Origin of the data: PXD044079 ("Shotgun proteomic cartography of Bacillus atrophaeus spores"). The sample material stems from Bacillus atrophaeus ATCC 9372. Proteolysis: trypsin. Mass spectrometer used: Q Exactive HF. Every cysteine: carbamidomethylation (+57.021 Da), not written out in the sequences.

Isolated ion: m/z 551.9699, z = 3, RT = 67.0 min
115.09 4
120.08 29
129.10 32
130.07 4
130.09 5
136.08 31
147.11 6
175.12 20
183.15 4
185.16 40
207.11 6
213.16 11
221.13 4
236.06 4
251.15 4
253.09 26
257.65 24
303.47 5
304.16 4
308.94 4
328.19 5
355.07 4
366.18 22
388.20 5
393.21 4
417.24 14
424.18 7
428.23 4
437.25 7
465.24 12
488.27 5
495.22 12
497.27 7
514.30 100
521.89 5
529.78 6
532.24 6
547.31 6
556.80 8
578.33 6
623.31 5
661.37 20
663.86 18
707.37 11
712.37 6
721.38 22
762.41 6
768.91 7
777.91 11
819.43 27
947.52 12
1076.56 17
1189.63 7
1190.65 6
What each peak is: 175.12 y1+, 304.16 y2+, 417.24 y3+, 514.30 y4+, 257.65 y4++, 661.37 y5+, 762.41 y6+, 819.43 y7+, 947.52 y8+, 1076.56 y9+, 663.86 y11++, 721.38 y12++, 777.91 y13++, 213.16 b2+, 328.19 b3+, 465.24 b4+, 578.33 b5+, 707.37 b6+, 497.27 b9++, 529.78 y9-H2O++, 712.37 y12-H2O++, 768.91 y13-H2O++, 488.27 b9-H2O++, 185.16 a2+, 437.25 a4+, 251.15 int HI, 253.09 int DH, 366.18 int LDH, 495.22 int DHIE, 120.08 immonium F
Matches:
- VLDHIEKGTFPLER, probability 99%
PTMs: none
Molecular formula: C75H120N20O22
Calculated monoisotopic mass: 1652.8886 Da
Share of listed intensity explained: 74%
Cleavages seen: 13 of 13
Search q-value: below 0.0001
Order taken from the database: none